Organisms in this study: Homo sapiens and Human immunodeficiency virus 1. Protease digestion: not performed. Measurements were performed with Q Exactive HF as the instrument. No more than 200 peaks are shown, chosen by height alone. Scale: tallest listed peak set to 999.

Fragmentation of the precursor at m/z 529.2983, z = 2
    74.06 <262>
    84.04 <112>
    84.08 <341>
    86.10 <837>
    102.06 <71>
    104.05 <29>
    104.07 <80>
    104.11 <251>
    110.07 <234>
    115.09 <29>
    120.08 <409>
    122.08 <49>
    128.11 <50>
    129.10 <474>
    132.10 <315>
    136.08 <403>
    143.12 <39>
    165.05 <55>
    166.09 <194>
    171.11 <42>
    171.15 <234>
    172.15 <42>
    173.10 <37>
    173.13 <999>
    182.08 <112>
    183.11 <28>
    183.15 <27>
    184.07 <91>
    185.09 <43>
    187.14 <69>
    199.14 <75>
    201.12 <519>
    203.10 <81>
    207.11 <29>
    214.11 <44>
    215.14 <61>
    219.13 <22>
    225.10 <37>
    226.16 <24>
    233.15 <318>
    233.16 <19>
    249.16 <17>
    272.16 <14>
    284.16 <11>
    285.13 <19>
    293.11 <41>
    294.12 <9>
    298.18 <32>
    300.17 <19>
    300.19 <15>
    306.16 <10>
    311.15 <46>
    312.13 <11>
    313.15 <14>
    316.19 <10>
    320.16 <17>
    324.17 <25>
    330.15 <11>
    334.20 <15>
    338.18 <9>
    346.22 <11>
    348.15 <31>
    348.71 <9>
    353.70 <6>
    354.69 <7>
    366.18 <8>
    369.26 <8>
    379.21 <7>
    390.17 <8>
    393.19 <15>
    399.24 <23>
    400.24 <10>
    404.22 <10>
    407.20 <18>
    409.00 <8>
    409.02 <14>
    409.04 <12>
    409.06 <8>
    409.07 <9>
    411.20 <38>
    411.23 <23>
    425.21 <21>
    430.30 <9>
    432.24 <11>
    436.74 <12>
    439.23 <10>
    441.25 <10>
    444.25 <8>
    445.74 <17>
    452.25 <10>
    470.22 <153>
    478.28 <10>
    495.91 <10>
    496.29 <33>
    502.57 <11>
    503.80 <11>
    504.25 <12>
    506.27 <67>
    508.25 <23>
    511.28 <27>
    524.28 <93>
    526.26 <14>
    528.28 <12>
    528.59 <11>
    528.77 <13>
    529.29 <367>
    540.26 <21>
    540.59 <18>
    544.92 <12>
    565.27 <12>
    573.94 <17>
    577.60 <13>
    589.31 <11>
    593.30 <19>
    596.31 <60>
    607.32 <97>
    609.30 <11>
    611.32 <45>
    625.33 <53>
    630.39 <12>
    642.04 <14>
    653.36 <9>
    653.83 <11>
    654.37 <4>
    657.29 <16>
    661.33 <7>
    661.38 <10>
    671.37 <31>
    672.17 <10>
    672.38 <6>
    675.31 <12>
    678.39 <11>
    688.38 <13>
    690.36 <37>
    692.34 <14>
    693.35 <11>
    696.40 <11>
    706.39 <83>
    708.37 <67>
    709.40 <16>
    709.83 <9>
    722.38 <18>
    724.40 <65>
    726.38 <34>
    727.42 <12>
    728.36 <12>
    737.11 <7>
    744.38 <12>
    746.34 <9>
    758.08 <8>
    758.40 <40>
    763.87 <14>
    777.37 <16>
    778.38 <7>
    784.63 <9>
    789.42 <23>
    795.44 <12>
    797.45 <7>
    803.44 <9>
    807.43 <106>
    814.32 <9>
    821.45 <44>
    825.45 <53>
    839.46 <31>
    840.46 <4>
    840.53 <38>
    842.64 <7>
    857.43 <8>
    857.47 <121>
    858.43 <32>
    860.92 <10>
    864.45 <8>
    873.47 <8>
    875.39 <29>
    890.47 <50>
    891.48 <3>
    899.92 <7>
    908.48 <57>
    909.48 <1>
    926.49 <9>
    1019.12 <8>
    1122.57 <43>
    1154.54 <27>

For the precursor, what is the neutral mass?
From (m/z − 1.00728) × 2 we get 1056.582 Da.

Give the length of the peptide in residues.
A total of 10 residues.

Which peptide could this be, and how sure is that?
* TVVSHSLTTL (confidence 99%)

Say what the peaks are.
m/z 74.06: a1
m/z 86.10: imm L/I
m/z 110.07: imm H
m/z 132.10: y1
m/z 171.15: int VV-28
m/z 172.15: int VV-28 iso1
m/z 173.13: a2
m/z 183.11: b2-18
m/z 185.09: int TT-18
m/z 199.14: int VV
m/z 201.12: b2
m/z 203.10: int TT
m/z 215.14: y2-18
m/z 225.10: int SH
m/z 233.15: y2
m/z 294.12: int SHS-18
m/z 300.19: b3
m/z 306.16: int VSH-18
m/z 312.13: int SHS
m/z 316.19: y3-18
m/z 324.17: int VSH
m/z 334.20: y3
m/z 338.18: int HSL
m/z 353.70: b7-18^2
m/z 404.22: b8-18^2
m/z 411.20: int VSHS
m/z 425.21: int SHSL
m/z 439.23: int HSLT
m/z 496.29: a5
m/z 506.27: b5-18
m/z 524.28: b5
m/z 593.30: b6-18
m/z 611.32: b6
m/z 653.36: y6-18
m/z 654.37: y6-18 iso1
m/z 671.37: y6
m/z 672.38: y6 iso1
m/z 696.40: a7
m/z 706.39: b7-18
m/z 724.40: b7
m/z 758.40: y7
m/z 797.45: a8
m/z 807.43: b8-18
m/z 825.45: b8
m/z 839.46: y8-18
m/z 840.46: y8-18 iso1
m/z 857.47: y8
m/z 908.48: b9-18
m/z 909.48: b9-18 iso1
m/z 926.49: b9

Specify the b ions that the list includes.
b2, b3, b5, b6, b7, b8 and b9.

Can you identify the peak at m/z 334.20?
The signal at m/z 334.20 corresponds to y3, namely the last 3 residues (TTL), charge 1+.

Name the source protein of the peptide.
Lamina-associated polypeptide 2, isoform alpha (TMPO, P42166, Homo sapiens), residues 463 to 472.

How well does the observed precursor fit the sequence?
The calculated m/z is 529.2980, so the error is +0.5 ppm.